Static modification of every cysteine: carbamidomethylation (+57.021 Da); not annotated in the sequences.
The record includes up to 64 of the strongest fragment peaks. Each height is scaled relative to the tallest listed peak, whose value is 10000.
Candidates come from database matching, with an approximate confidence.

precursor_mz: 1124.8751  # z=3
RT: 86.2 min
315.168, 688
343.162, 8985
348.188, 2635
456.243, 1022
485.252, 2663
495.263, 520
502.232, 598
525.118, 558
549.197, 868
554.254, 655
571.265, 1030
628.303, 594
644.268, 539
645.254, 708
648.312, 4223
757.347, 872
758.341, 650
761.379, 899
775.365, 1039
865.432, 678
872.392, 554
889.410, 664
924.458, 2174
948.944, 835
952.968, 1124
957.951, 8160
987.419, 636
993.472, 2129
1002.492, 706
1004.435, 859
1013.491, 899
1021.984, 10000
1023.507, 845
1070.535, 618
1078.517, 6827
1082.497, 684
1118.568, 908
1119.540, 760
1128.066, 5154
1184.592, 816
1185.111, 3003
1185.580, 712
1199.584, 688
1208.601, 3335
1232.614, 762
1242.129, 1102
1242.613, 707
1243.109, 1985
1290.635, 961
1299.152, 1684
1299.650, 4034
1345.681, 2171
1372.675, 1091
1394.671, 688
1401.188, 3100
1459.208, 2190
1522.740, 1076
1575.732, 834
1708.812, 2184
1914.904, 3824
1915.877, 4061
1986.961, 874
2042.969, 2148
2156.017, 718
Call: DLNLDGFNDIVIGAPLEDDHGGAVYIYHGSGK isolated at M+1
Probability: 90%
Also possible: none
Formula: C150H223N39O50
Theoretical neutral mass: 3370.6106 Da
Share of listed intensity explained: 77%
Precursor neutral mass: 3371.603 Da (M+1 peak)
Ions assigned: 1021.984 -> y20²⁺, 343.162 -> b3, 957.951 -> y18²⁺, 1078.517 -> y21²⁺, 1128.066 -> y22²⁺, 648.312 -> y6, 1299.650 -> y25²⁺+i, 1914.904 -> y18, 1208.601 -> y12, 1401.188 -> y27²⁺, 485.252 -> y5, 348.188 -> y4, 924.458 -> y8, 1345.681 -> y13, 2042.969 -> y20, 993.472 -> y19²⁺, 1299.152 -> y25²⁺, 1242.129 -> y24²⁺, 1372.675 -> y26²⁺, 775.365 -> b7, 571.265 -> b5, 456.243 -> b4, 1290.635 -> y25-NH3²⁺, 761.379 -> y7, 757.347 -> b7-H2O, 1004.435 -> b9, 1023.507 -> y9, 948.944 -> y18-H2O²⁺, 1575.732 -> y15, 1184.592 -> y23²⁺, 1119.540 -> y22-NH3²⁺, 2156.017 -> y21, 315.168 -> a3, 1082.497 -> b20²⁺, 889.410 -> b8, 554.254 -> b5-NH3, 758.341 -> b7-NH3, 987.419 -> b9-NH3, 628.303 -> b6, 872.392 -> b8-NH3

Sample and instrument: The biological material was derived from Homo sapiens. Experimental condition: material: lung tissue; clinical group: adjacent non-malignant lung tissue; method: nanoLC-MS/MS, Q Exactive Plus, data-dependent, label-free. Enzyme used for proteolysis: trypsin. The experiment used HCD for fragmentation.